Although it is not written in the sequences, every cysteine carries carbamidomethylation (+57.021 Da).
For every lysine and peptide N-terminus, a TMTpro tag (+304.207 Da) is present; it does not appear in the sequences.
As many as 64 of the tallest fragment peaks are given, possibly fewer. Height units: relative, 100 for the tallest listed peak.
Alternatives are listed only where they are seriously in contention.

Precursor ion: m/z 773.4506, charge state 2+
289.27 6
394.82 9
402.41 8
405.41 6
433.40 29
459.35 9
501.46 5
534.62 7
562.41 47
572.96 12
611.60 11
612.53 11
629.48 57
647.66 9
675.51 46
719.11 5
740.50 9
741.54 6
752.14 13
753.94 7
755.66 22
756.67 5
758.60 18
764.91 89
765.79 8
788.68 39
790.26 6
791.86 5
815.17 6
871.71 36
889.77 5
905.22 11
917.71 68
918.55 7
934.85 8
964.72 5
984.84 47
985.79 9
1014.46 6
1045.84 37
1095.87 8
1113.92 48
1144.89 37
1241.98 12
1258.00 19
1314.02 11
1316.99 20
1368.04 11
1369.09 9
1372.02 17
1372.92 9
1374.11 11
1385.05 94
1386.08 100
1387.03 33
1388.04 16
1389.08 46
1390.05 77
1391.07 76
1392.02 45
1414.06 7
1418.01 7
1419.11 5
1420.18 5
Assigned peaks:
289.27,y2+ +NR
402.41,y3+ +L
501.46,y4+ +V
629.48,y5+ +Q
758.60,y6+ +E
871.71,y7+ +L
984.84,y8+ +I
1113.92,y9+ +E
433.40,b1+ +Q
562.41,b2+ +E
675.51,b3+ +I
788.68,b4+ +L
917.71,b5+ +E
1045.84,b6+ +Q
1144.89,b7+ +V
1258.00,b8+ +L
1372.02,b9+ +N
611.60,y5-H2O+
612.53,y5-NH3+
740.50,y6-H2O+
1095.87,y9-H2O+
405.41,a1+
534.62,a2+
647.66,a3+
889.77,a5+
764.91,precursor-H2O++
918.55,b5+ isotope
985.79,y8+ isotope
1372.92,b9+ isotope
Matches: {"QEILEQVLNR": "99%"}
Chemical formula: C61[13C]7H117N17[15N]2O21 | Calculated monoisotopic mass: 1544.8847 Da | Precursor mass error: +1.3 ppm | Explained intensity: 51% | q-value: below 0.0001 | Precursor neutral mass: 1544.887 Da | Order taken from the database: none

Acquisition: The sample was prepared from Homo sapiens. The sample: strain: Ramos; material: cells. The proteins underwent trypsin digestion. Frag. method: CID. Fragments were measured at unit resolution, so match them within 0.5 m/z.